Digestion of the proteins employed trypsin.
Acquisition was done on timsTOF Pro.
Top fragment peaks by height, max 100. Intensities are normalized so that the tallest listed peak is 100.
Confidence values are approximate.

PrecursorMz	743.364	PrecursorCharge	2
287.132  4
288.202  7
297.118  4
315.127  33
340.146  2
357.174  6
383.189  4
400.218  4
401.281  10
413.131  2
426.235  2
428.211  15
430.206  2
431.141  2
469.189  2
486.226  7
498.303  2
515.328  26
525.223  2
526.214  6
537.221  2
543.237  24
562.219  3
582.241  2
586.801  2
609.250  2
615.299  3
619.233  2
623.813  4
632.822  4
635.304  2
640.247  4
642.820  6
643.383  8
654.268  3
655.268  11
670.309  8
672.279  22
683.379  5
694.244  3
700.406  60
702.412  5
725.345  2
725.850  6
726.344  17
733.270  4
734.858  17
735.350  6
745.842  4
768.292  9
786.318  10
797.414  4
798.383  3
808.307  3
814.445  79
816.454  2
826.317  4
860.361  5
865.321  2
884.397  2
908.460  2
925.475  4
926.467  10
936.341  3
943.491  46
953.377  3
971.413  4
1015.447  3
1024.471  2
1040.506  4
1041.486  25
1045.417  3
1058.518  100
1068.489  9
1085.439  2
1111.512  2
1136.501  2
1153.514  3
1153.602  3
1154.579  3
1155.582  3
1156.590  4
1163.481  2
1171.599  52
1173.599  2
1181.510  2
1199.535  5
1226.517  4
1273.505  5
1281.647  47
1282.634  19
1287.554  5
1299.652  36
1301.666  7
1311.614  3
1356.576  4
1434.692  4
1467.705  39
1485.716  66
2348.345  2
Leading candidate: GEQLDENGQNLIR, 0.99
Chemical formula: C60H100N20O24
Backbone bonds with an ion: 11 of 12
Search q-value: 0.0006
Labelled peaks:
- y2, 288.202
- y3, 401.281
- y4, 515.328
- y5, 643.383
- y6, 700.406
- y7, 814.445
- y8, 943.491
- y9, 1058.518
- y10, 1171.599
- y11, 1299.652
- b3, 315.127
- b4, 428.211
- b5, 543.237
- b6, 672.279
- b7, 786.318
- b9, 971.413
- b10, 1085.439
- b12, 1311.614
- y4-17, 498.303
- y6-17, 683.379
- y7-17, 797.414
- y8-18, 925.475
- y8-17, 926.467
- y9-18, 1040.506
- y9-17, 1041.486
- y10-18, 1153.602
- y10-17, 1154.579
- y11-18, 1281.647
- y11-17, 1282.634
- b3-18, 297.118
- b5-18, 525.223
- b5-17, 526.214
- b6-18, 654.268
- b8-17, 826.317
- b9-18, 953.377
- b11-17, 1181.510
- a3, 287.132
- a4, 400.218
- prec-17^2+, 734.858
- prec, 1485.716
- internal-QLD, 357.174
- y10-17 isotope, 1155.582
- y10-17 2nd isotope, 1156.590